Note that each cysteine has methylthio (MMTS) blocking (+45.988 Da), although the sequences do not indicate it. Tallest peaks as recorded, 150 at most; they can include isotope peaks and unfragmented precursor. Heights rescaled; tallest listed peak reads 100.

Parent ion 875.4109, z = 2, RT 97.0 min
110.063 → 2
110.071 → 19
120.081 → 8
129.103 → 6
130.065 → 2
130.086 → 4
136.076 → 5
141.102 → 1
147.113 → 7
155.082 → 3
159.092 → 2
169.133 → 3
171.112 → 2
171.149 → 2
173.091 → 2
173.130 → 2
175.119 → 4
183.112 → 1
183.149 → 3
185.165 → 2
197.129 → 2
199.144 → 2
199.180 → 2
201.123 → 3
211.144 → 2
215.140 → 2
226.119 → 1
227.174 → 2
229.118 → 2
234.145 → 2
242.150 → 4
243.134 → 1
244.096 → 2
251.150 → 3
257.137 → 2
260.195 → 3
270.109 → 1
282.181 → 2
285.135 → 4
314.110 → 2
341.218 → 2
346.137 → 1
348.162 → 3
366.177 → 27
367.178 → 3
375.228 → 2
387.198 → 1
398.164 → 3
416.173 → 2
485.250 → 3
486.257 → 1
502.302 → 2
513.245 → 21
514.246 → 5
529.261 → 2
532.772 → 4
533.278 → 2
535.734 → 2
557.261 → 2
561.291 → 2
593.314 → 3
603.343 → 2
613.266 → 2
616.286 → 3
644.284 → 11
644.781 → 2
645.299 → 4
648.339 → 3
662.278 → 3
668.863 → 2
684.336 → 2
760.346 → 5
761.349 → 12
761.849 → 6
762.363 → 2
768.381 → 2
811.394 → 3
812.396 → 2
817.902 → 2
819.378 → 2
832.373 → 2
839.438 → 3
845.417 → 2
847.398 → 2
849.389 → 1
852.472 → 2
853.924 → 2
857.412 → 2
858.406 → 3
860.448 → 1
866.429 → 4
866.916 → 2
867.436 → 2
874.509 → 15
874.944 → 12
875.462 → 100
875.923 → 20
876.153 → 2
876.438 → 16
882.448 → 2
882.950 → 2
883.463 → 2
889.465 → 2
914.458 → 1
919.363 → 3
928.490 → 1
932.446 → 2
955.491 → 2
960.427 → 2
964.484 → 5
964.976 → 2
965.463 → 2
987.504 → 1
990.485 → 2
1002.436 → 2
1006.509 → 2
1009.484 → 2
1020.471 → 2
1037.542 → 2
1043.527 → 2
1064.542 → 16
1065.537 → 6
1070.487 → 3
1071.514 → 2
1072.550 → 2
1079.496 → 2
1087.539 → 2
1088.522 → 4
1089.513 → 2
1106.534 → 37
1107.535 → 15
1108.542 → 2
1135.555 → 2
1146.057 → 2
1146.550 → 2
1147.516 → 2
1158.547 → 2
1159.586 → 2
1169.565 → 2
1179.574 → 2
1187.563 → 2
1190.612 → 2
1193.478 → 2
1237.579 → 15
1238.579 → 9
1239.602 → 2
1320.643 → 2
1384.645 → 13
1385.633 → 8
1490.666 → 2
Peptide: DIHFMPCSGLTGANLK (0.60) or DIHFMPCSGLTGANIK (0.35)
I/L variants: identical fragment masses.
Observed mass: 1748.807 Da
Fragment annotation for the first candidate: 110.071 = immonium H | 120.081 = immonium F | 129.103 = y1-H2O | 130.086 = y1-NH3 | 147.113 = y1 | 171.112 = internal GL | 197.129 = internal LT-H2O | 201.123 = a2 | 215.140 = internal LT | 229.118 = b2 | 251.150 = internal IH | 260.195 = y2 | 285.135 = internal HF | 348.162 = b3-H2O | 366.177 = b3 | 367.178 = b3 isotope | 416.173 = internal HFM | 485.250 = a4 | 486.257 = a4 isotope | 502.302 = y5 | 513.245 = b4 | 514.246 = b4 isotope | 529.261 = internal IHFM | 603.343 = y6 | 644.284 = b5 | 761.349 = y14^2 | 761.849 = y14^2 isotope | 817.902 = y15^2 | 1009.484 = y10 | 1088.522 = y11-H2O | 1106.534 = y11 | 1107.535 = y11 isotope | 1108.542 = y11 2nd isotope | 1237.579 = y12 | 1238.579 = y12 isotope | 1384.645 = y13

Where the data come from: Taxon: Rattus norvegicus. The sample: strain: BXH6 recombinant inbred; material: liver; genotype: wild type. The protease used was trypsin. Setup: Orbitrap Exploris 480, HCD.